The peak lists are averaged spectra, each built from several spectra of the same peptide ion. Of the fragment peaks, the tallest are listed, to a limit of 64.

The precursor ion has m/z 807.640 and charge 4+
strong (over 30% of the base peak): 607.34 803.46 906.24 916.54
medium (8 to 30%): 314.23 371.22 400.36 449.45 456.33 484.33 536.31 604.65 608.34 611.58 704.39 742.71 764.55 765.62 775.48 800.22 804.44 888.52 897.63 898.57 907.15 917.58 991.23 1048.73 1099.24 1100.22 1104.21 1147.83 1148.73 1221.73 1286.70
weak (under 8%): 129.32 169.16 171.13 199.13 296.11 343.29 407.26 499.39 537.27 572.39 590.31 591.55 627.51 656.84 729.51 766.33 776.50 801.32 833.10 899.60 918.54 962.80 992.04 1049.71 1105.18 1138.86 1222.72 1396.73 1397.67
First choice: ESAHEAPVLPTDGLPDDFDWRDHGAVGPVK
How sure: confident
Other candidates: nothing close
Formula: C143H211N39O47
Theoretical neutral mass: 3226.5320 Da
Matched intensity: 59%
Bonds covered: 13 of 29
Order not fixed by the main ion series: E1-L9, G13-L14, P15-D16, F18-D19, W20-D22, G24-A25, P28-K30
Identified fragments: 199.13: b2-H2O | 314.23: y7 2+ | 343.29: y3 | 400.36: y4 | 407.26: b4-H2O | 499.39: y5 | 536.31: b5-H2O | 537.27: b5-H2O 13C | 604.65: y16 3+ | 607.34: b6-H2O | 608.34: b6-H2O 13C | 611.58: y11 2+ | 627.51: y7 | 704.39: b7-H2O | 742.71: y13 2+ | 764.55: y8 | 765.62: y21 3+ | 800.22: y14 2+ | 906.24: y16 2+ | 916.54: b9-H2O | 917.58: b9-H2O 13C | 991.23: y18 2+ | 1048.73: y19 2+ | 1099.24: y20 2+ | 1147.83: y21 2+ | 1221.73: y11 | 1222.72: y11 13C | 1286.70: b13-H2O

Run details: Derived from Zea mays. The technique used to fragment the peptides was HCD. MS2 resolution: low (0.5 m/z tolerance).